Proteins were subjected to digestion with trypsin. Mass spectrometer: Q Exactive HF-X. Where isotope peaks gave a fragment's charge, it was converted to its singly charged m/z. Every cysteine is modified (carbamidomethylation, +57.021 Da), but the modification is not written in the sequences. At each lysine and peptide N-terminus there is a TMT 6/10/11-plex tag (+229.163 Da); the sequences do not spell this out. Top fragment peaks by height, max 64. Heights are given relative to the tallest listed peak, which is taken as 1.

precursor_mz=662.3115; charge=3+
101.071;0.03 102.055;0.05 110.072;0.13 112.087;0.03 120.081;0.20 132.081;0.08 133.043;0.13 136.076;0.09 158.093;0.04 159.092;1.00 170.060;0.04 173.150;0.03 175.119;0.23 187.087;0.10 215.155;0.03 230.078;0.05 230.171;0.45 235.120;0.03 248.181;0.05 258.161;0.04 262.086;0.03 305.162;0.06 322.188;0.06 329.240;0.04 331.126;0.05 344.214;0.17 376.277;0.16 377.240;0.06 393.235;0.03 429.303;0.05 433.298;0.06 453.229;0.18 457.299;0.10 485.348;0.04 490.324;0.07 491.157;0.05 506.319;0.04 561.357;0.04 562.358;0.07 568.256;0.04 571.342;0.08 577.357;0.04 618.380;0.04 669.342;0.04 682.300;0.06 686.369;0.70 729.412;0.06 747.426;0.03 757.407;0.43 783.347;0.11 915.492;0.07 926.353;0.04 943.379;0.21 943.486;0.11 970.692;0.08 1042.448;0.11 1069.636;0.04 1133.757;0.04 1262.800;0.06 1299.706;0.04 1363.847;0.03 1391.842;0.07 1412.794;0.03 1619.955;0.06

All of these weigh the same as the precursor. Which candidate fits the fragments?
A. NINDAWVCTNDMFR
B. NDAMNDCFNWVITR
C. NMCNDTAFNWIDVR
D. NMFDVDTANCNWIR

Option: A; peptide: NINDAWVCTNDMFR.

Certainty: 99%
Peak assignments: 112.09: immonium R-17, 120.08: immonium F, 133.04: immonium C(cam), 158.09: y(1)-17, 159.09: immonium W, 175.12: y(1), 230.08: int(ND), 230.17: intact tag, 262.09: int(CT), 305.16: y(2)-17, 322.19: y(2), 331.13: int(TND), 344.21: b(1), 429.30: a(2), 453.23: y(3), 457.30: b(2), 491.16: int(CTND), 568.26: y(4), 571.34: b(3), 669.34: b(4)-17, 682.30: y(5), 686.37: b(4), 729.41: a(5), 757.41: b(5), 783.35: y(6), 915.49: a(6), 926.35: y(7)-17, 943.38: y(7), 943.49: b(6), 1042.45: y(8)